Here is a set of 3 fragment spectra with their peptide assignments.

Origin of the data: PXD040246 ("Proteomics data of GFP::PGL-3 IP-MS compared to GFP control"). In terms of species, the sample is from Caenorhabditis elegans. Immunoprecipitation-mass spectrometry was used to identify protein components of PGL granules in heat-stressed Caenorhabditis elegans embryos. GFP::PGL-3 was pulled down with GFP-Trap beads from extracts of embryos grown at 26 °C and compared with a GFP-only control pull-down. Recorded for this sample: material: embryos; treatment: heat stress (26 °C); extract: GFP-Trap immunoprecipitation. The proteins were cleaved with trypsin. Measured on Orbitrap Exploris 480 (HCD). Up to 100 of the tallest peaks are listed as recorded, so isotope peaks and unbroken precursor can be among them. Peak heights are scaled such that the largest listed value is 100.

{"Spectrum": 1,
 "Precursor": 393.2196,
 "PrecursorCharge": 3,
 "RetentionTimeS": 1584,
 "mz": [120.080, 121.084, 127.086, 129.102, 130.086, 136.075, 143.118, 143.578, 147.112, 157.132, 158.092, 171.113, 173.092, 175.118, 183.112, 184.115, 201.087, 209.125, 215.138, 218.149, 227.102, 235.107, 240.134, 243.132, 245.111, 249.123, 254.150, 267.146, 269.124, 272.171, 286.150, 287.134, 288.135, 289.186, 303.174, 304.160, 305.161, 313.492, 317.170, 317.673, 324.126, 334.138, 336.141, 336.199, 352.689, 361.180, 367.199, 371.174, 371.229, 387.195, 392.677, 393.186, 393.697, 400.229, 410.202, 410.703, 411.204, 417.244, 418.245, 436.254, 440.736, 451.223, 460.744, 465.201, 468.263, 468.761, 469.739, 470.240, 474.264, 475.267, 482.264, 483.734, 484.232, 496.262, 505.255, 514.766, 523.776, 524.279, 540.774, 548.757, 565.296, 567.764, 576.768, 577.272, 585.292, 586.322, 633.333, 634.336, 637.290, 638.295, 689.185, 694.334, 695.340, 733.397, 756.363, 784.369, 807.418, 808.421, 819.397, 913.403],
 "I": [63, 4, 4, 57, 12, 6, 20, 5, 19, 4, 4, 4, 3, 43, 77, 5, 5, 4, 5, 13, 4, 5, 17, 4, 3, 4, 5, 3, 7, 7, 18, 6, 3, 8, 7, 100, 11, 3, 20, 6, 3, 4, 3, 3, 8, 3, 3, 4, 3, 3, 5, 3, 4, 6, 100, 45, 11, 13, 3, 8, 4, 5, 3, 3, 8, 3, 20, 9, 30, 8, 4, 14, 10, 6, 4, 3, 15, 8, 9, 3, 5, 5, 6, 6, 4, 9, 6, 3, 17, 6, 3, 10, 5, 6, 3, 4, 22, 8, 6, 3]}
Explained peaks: imm F = 120.08, y1-H2O = 129.10, y7 = 807.42, y1 = 147.11, y9-H2O^2+ = 523.78, y2 = 218.15, y1-NH3 = 130.09, y6 = 694.33, y9-H2O^2+ M+1 = 524.28, y8^2+ = 468.26, y7 M+1 = 808.42, y3 = 289.19, y4 = 436.25, a2 = 215.14, y6 M+1 = 695.34, y5 = 565.30, imm F M+1 = 121.08, b2 = 243.13, y8^2+ M+1 = 468.76, b3 = 371.23, y4-H2O = 418.25
Best candidate: IEKLEEFAAK (99%)

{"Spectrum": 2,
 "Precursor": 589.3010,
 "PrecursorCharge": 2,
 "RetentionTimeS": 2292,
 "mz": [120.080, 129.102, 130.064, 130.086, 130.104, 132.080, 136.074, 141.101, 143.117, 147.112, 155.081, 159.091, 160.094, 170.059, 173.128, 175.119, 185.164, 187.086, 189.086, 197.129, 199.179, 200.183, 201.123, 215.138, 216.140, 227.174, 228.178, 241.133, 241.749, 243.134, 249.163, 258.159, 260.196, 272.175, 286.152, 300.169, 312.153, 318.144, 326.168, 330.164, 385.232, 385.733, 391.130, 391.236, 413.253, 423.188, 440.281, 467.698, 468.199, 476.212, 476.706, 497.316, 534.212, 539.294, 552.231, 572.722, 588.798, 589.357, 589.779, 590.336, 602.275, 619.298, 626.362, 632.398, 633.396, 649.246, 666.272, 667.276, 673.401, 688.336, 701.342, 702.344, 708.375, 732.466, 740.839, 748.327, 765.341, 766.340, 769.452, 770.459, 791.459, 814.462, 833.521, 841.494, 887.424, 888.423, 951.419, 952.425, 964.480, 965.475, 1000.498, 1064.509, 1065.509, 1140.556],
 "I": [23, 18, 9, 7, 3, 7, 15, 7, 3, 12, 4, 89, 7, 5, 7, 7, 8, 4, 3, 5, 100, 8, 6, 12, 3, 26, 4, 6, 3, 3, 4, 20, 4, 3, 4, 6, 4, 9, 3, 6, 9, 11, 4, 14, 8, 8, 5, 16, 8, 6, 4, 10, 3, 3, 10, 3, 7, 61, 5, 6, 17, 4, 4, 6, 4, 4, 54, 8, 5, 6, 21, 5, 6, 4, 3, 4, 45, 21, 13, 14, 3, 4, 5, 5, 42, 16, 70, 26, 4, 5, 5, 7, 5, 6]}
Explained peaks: a2 = 199.18, imm W = 159.09, y7 = 951.42, y5 = 666.27, y6 = 765.34, y7-CH4SO = 887.42, y7 M+1 = 952.43, b2 = 227.17, y6 M+1 = 766.34, y6-CH4SO = 701.34, int(WV-CO) = 258.16, y1-H2O = 129.10, y5-CH4SO = 602.28, y7-CH4SO M+1 = 888.42, y7-NH3^2+ = 467.70, y1 = 147.11, y4 = 552.23, b3 = 413.25, a2 M+1 = 200.18, y3 = 423.19, y7-NH3^2+ M+1 = 468.20, y5 M+1 = 667.28, y1-NH3 = 130.09, y8 = 1064.51, imm W M+1 = 160.09, y7^2+ = 476.21, int(LW) = 300.17, y6-CH4SO M+1 = 702.34, y8 M+1 = 1065.51, y8-CH4SO = 1000.50, b2 M+1 = 228.18, int(WV) = 286.15, b5 = 626.36, y5-NH3 = 649.25, int(LW-CO) = 272.18, y1-H2O M+1 = 130.10
Best candidate: LLWVNEM[+15.9949]EK (99%)

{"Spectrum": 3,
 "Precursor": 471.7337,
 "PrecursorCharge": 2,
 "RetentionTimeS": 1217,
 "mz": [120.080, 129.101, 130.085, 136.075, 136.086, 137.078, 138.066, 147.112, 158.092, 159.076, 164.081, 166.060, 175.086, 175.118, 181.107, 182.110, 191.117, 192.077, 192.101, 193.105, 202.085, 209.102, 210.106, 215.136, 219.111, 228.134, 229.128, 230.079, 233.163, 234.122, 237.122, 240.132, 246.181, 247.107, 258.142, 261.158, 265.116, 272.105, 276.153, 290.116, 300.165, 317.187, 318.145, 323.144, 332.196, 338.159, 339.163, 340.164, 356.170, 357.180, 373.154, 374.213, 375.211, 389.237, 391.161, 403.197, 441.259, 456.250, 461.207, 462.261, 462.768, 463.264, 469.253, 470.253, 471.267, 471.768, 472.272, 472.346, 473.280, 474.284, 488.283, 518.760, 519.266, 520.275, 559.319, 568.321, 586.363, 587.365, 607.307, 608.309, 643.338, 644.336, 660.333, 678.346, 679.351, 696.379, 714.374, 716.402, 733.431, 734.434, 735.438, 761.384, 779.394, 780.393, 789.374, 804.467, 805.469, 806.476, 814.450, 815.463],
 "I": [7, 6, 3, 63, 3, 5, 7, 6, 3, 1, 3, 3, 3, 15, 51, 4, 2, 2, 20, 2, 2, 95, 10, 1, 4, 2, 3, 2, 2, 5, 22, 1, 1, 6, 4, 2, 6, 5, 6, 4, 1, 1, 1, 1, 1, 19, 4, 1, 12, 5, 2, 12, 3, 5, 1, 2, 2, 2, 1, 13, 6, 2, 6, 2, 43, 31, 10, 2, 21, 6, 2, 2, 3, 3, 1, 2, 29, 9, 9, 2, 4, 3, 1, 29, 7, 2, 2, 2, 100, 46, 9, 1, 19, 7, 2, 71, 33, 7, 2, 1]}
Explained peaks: imm Y = 136.08, y6 = 678.35, a2 = 237.12, y7 = 779.39, y5 = 607.31, y6 M+1 = 679.35, y7 M+1 = 780.39, b2-H2O = 247.11, y1 = 147.11, b2 = 265.12, y1-H2O = 129.10, y2 = 276.15, int(ASM-H2O) = 272.11, y3 = 389.24, imm Y M+1 = 137.08, y2-H2O = 258.14, int(ASM) = 290.12, y4 = 520.28, y1-NH3 = 130.09, y5 M+1 = 608.31, int(ASMI) = 403.20, b3-H2O = 318.15, int(TASM) = 391.16, y7-H2O = 761.38, y6-H2O = 660.33
Best candidate: YTASMIEK (99%)